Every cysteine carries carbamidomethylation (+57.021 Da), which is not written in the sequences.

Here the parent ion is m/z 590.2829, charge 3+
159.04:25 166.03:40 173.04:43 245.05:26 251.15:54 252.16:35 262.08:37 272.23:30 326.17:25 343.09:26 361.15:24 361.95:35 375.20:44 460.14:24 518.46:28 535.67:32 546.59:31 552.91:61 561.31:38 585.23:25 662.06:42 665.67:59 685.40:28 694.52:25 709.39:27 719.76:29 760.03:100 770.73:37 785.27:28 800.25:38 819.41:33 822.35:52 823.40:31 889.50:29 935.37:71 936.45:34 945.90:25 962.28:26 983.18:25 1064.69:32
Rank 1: LHSTHEELCTWLDK
Confidence: 99%
Molecular formula: C77H117N21O25S
Calculated mass: 1767.8250 Da
From protein: Dystonin (DST, Q03001)
Residues whose order the peaks leave open: S3-T4, H5-E7, C9-T10, D13-K14
Peaks accounted for: {"760.03": "y12(2+)", "935.37": "y7", "552.91": "y13(3+)", "665.67": "y10(2+)", "251.15": "b2", "822.35": "y6", "375.20": "y3", "561.31": "y4", "262.08": "y2", "936.45": "y7+i", "823.40": "y6+i", "245.05": "y2-NH3", "159.04": "imm(W)"}

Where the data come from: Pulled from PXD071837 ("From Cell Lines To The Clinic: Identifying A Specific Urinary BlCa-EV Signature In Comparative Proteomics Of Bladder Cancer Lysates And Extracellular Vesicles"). Sample species: Homo sapiens. The sample was digested using trypsin. The mass spectrometer used was Orbitrap Eclipse, with HCD as the fragmentation method. Low-resolution MS/MS; allow 0.5 m/z on fragment masses.